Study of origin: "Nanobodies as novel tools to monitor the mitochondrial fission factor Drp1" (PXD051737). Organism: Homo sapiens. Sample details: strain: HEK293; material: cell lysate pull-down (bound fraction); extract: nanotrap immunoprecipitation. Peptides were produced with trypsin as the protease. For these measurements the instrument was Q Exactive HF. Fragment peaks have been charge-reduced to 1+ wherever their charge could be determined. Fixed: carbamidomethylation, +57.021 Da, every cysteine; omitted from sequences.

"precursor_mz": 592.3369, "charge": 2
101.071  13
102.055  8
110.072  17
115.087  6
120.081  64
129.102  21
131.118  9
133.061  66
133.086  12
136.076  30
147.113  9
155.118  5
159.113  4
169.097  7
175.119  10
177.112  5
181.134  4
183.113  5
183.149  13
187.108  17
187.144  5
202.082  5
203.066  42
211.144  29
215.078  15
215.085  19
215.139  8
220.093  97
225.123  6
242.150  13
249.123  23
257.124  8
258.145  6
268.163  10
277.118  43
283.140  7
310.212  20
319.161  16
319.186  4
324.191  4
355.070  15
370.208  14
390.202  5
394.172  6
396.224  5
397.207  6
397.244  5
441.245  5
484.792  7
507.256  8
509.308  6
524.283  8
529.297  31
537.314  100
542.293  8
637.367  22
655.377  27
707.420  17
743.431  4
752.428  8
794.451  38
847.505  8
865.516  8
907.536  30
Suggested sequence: LQQATLPIVSN (confidence 99%)
Modifications: none
Chemical formula: C52H90N14O17
Calculated monoisotopic mass: 1182.6608 Da
Error: -1.3 ppm
Protein match: Chymotrypsinogen B (P00767)
Protein positions: 155-165
Observed mass: 1182.659 Da
Termini: one end was not made by the enzyme
Order not shown by the fragments: L1-Q2
Fragment matches: Imm-Q 101.071 | y(1) 133.061 | y(2)-H2O 202.082 | y(2)-NH3 203.066 | y(2) 220.093 | b(2)-NH3 225.123 | b(2) 242.150 | internal PIV 310.212 | y(3) 319.161 | b(3) 370.208 | internal PIVS 397.244 | b(4) 441.245 | b(5)-H2O 524.283 | y(5) 529.297 | b(5) 542.293 | b(6)-H2O 637.367 | b(6) 655.377 | y(7) 743.431 | b(7) 752.428 | b(8)-H2O 847.505 | b(8) 865.516